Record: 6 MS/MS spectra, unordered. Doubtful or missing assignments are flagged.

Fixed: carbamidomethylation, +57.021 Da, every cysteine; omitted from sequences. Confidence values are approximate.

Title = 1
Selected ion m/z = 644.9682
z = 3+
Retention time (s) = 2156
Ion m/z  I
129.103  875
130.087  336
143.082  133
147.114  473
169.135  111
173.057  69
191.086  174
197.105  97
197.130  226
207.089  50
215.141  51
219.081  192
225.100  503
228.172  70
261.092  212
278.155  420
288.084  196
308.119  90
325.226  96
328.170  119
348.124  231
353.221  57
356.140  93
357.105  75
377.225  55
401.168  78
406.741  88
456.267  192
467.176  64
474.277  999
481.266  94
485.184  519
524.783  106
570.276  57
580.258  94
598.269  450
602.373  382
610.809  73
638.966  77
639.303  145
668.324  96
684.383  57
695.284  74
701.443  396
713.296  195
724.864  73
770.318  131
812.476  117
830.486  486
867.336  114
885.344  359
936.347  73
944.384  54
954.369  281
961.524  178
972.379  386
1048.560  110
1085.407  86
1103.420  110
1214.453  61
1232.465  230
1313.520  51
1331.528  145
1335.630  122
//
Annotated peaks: 147.114: y1, 278.155: y2, 377.225: y3, 474.277: y4, 602.373: y5, 701.443: y6, 830.486: y7, 961.524: y8, 481.266: y8(2+), 1048.560: y9, 524.783: y9(2+), 610.809: y11(2+), 1335.630: y12, 668.324: y12(2+), 724.864: y13(2+), 225.100: b2, 356.140: b3, 485.184: b4, 598.269: b5, 713.296: b6, 770.318: b7, 885.344: b8, 972.379: b9, 1103.420: b10, 1232.465: b11, 1331.528: b12, 129.103: y1-H2O, 130.087: y1-NH3, 456.267: y4-H2O, 812.476: y7-H2O, 406.741: y7-H2O(2+), 207.089: b2-H2O, 467.176: b4-H2O, 580.258: b5-H2O, 695.284: b6-H2O, 867.336: b8-H2O, 954.369: b9-H2O, 1085.407: b10-H2O, 1214.453: b11-H2O, 1313.520: b12-H2O, 197.105: a2, 570.276: a5, 944.384: a9, 638.966: prec-H2O(3+), 169.135: int. PV-CO, 173.057: int. N(deam)G, 191.086: int. SM-CO, 197.130: int. PV, 219.081: int. SM, 228.172: int. VK, 261.092: int. ME, 288.084: int. N(deam)GD, 325.226: int. VKP, 328.170: int. PVM, 348.124: int. SME, 401.168: int. LN(deam)GD, 639.303: prec-H2O(3+)+i
Best match: HSMELN(deam)GDSMEVKPVMK, very strong
Mods: deamidation on N6
Molecular formula: C80H133N21O28S3
Theoretical neutral mass: 1931.8791 Da
Cleavages seen: 15 of 16
Precursor neutral mass: 1931.883 Da

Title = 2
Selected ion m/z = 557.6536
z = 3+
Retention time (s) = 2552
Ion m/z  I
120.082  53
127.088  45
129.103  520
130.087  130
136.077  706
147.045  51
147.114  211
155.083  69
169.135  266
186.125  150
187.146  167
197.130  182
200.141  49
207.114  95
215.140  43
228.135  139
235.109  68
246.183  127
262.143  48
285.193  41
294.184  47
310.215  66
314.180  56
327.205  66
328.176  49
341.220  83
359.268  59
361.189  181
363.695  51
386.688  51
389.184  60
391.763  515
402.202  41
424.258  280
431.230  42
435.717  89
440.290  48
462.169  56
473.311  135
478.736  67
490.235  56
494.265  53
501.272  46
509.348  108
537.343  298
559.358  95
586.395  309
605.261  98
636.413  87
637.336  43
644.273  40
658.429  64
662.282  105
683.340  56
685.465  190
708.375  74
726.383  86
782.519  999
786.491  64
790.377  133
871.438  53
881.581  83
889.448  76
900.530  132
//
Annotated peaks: 147.114: y1, 246.183: y2, 359.268: y3, 473.311: y4, 586.395: y5, 685.465: y6, 782.519: y7, 391.763: y7(2+), 881.581: y8, 235.109: b2, 490.235: b5, 605.261: b6, 662.282: b7, 790.377: b8, 889.448: b9, 129.103: y1-H2O, 130.087: y1-NH3, 389.184: b4-H2O, 644.273: b7-H2O, 386.688: b8-H2O(2+), 871.438: b9-H2O, 207.114: a2, 127.088: int. AT(-h2o)-CO, 155.083: int. AT(-h2o), 169.135: int. VP-CO, 186.125: int. GK, 197.130: int. VP, 200.141: int. IN-CO, 228.135: int. IN, 285.193: int. GKV, 310.215: int. PVI, 327.205: int. VIN, 341.220: int. INI, 424.258: int. PVIN, 440.290: int. VINI, 537.343: int. PVINI, 636.413: int. PVINIV, 136.077: imm(Y)
Best match: YATAT(-h2o)DGKVPVINIVK, very weak; else YAT(-h2o)ATDGKVPVINIVK, very weak; else YATATD(-h2o)GKVPVINIVK, very weak
Precursor neutral mass: 1669.939 Da

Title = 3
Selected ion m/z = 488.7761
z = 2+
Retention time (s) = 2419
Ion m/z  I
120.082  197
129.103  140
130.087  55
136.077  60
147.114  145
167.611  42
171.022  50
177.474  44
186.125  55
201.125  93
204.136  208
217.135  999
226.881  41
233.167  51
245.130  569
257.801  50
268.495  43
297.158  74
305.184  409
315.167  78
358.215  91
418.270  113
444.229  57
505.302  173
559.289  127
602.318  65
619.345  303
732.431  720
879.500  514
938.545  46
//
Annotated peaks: 147.114: y1, 204.136: y2, 305.184: y3, 418.270: y4, 505.302: y5, 619.345: y6, 732.431: y7, 879.500: y8, 245.130: b2, 358.215: b3, 559.289: b5, 129.103: y1-H2O, 130.087: y1-NH3, 186.125: y2-H2O, 201.125: y4-NH3(2+), 602.318: y6-NH3, 217.135: a2, 297.158: int. LNS-H2O, 315.167: int. LNS, 120.082: imm(F)
Best match: PFLNSLTGK, very strong
Mods: none
Molecular formula: C45H73N11O13
Theoretical neutral mass: 975.5389 Da
Cleavages seen: 8 of 8
Precursor neutral mass: 975.538 Da

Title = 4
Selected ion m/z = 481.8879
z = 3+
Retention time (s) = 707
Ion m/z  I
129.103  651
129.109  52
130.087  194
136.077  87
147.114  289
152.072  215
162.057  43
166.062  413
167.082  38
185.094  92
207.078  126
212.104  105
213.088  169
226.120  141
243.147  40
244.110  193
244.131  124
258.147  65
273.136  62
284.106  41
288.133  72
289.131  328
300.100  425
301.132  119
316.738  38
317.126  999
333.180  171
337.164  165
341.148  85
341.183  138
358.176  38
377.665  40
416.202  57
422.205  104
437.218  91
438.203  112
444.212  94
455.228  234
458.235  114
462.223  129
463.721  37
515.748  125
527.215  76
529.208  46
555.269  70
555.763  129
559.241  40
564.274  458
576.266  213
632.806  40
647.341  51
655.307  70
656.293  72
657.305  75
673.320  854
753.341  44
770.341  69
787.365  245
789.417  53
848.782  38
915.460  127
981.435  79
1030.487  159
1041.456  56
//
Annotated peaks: 147.114: y1, 333.180: y3, 462.223: y4, 576.266: y5, 673.320: y6, 337.164: y6(2+), 787.365: y7, 915.460: y8, 458.235: y8(2+), 1030.487: y9, 515.748: y9(2+), 564.274: y10(2+), 317.126: b2, 529.208: b4, 657.305: b5, 129.103: y1-H2O, 130.087: y1-NH3, 258.147: y2-H2O, 444.212: y4-H2O, 559.241: y5-NH3, 655.307: y6-H2O, 656.293: y6-NH3, 770.341: y7-NH3, 555.269: y10-H2O(2+), 555.763: y10-NH3(2+), 753.341: b6-H2O, 377.665: b6-NH3(2+), 289.131: a2, 185.094: int. PD-CO, 212.104: int. NP, 213.088: int. PD, 243.147: int. KN, 244.131: int. DK, 341.148: int. PNE, 341.183: int. PDK, 358.176: int. DKN, 455.228: int. PDKN, 527.215: int. PNEGE, 136.077: imm(Y)
Best match: YH(ox)PDKNPNEGEK, moderate
Precursor neutral mass: 1442.642 Da

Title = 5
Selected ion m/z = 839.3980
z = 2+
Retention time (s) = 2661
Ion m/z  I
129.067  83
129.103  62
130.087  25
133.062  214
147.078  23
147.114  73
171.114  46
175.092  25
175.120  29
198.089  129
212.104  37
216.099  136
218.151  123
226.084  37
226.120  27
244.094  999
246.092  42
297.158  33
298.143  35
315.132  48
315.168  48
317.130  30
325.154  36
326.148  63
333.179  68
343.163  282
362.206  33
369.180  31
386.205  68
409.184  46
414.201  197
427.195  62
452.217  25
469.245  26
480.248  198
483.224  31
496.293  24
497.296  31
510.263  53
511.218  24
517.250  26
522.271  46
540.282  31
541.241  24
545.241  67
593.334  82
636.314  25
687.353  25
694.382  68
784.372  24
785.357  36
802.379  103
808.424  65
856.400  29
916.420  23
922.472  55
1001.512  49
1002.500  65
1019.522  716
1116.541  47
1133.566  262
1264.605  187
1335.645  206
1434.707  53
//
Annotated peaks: 147.114: y1, 218.151: y2, 333.179: y3, 480.248: y4, 593.334: y5, 694.382: y6, 808.424: y7, 922.472: y8, 1019.522: y9, 510.263: y9(2+), 1133.566: y10, 1264.605: y11, 1335.645: y12, 1434.707: y13, 244.094: b2, 343.163: b3, 414.201: b4, 545.241: b5, 129.103: y1-H2O, 130.087: y1-NH3, 1001.512: y9-H2O, 1002.500: y9-NH3, 1116.541: y10-NH3, 226.084: b2-H2O, 325.154: b3-H2O, 216.099: a2, 315.168: a3, 386.205: a4, 517.250: a5, 171.114: int. VA, 212.104: int. NP, 246.092: int. MN, 317.130: int. AMN, 326.148: int. NPN, 427.195: int. PNNT, 540.282: int. PNNTI, 687.353: int. PNNTIF
Best match: N(deam)QVAMNPNNTIFDAK, strong; else NQ(deam)VAMNPNNTIFDAK, very weak
Mods: deamidation on N1
Molecular formula: C71H112N20O25S
Theoretical neutral mass: 1676.7828 Da
Cleavages seen: 13 of 14
Precursor neutral mass: 1676.781 Da

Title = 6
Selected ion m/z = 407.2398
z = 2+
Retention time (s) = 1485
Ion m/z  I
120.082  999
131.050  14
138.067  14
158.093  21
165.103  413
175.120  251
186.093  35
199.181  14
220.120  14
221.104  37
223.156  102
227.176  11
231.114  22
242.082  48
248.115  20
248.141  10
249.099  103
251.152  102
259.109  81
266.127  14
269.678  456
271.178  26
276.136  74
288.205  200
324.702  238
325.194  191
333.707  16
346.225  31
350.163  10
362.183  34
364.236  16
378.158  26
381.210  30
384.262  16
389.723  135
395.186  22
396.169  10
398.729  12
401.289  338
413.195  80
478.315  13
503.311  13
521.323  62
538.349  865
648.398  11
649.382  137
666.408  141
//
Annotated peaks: 175.120: y1, 288.205: y2, 401.289: y3, 266.127: b3, 413.195: b4, 158.093: y1-NH3, 271.178: y2-NH3, 384.262: y3-NH3, 248.115: b3-H2O, 395.186: b4-H2O, 398.729: prec-NH3(2+), 276.136: int. GAF, 120.082: imm(F)
Best match: HGAFLIR, strong
Mods: none
Molecular formula: C38H60N12O8
Theoretical neutral mass: 812.4657 Da
Cleavages seen: 4 of 6
Precursor neutral mass: 812.465 Da

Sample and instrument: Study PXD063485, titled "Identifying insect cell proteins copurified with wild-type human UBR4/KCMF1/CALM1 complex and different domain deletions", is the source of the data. This one is from Trichoplusia ni. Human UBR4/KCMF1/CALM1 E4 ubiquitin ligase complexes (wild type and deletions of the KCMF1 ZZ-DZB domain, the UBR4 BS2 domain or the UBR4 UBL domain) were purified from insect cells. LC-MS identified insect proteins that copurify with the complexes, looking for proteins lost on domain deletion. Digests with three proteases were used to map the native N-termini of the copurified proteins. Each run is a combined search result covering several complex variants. Conditions of this sample: strain: High Five cells; material: purified recombinant human UBR4/KCMF1/CALM1 complex with copurified insect proteins; extract: HisTrap affinity and size-exclusion purification. Proteolytic enzyme: trypsin. Acquired on Orbitrap Exploris 480 with HCD.